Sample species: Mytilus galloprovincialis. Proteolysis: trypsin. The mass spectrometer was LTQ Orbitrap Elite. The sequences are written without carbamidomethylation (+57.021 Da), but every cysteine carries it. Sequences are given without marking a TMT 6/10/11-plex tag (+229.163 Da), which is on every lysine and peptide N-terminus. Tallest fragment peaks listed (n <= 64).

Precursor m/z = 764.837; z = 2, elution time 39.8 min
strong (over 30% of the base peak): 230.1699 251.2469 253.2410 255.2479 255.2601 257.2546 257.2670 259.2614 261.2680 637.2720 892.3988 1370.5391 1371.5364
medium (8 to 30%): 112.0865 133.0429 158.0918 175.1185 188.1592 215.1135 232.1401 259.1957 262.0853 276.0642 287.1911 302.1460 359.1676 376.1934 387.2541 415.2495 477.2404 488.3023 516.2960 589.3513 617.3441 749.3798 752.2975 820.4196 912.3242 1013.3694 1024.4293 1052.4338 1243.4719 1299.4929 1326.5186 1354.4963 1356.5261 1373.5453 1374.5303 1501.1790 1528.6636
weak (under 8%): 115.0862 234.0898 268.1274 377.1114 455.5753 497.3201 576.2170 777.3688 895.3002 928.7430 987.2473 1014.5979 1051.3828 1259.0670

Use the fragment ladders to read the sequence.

With m/z 764.837 and charge 2+, the precursor has a neutral mass of 1527.659 Da.

Reading the y ions from the C-terminus, with water plus a proton (19.018) as the start:
y1 175.1185: +156.1007 = R
y2 232.1401: +57.0216 = G
y4 376.1934: +144.0533 = a gap that fits G + S (order open)
y5 477.2404: +101.0470 = T
y6 637.2720: +160.0316 = C(+57.02)
y7 752.2975: +115.0255 = D
y8 912.3242: +160.0267 = C(+57.02)
y9 1013.3694: +101.0452 = T
Last y ion to MH+: 515.30 = an unresolved gap

The b series goes from the N-terminus, and its starting value is a proton (1.007):
b1 287.1911: +286.1838 = G with the terminal +229.16
b2 415.2495: +128.0584 = Q
b3 516.2960: +101.0465 = T
b4 617.3441: +101.0481 = T
b5 777.3688: +160.0247 = C(+57.02)
b6 892.3988: +115.0300 = D
b7 1052.4338: +160.0350 = C(+57.02)

Partial sequence: GQTTCDCT[144.0533]GR.

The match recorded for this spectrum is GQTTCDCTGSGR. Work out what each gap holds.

- GS: calculated 144.053, observed 144.0533
Peptide mass: 1527.661 Da (calculated).

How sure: firm, 99%
Interpreted peaks: 175.1185 [y1], 232.1401 [y2], 376.1934 [y4], 477.2404 [y5], 637.2720 [y6], 752.2975 [y7], 912.3242 [y8], 1013.3694 [y9], 287.1911 [b1], 415.2495 [b2], 516.2960 [b3], 617.3441 [b4], 777.3688 [b5], 892.3988 [b6], 1052.4338 [b7], 158.0918 [y1-17], 215.1135 [y2-17], 302.1460 [y3-17], 359.1676 [y4-17], 895.3002 [y8-17], 259.1957 [a1], 387.2541 [a2], 488.3023 [a3], 589.3513 [a4], 749.3798 [a5], 1024.4293 [a7], 1528.6636 [parent], 377.1114 [internal TCD], 112.0865 [Imm-R-17], 133.0429 [Imm-C(cam)], 230.1699 [intact tag]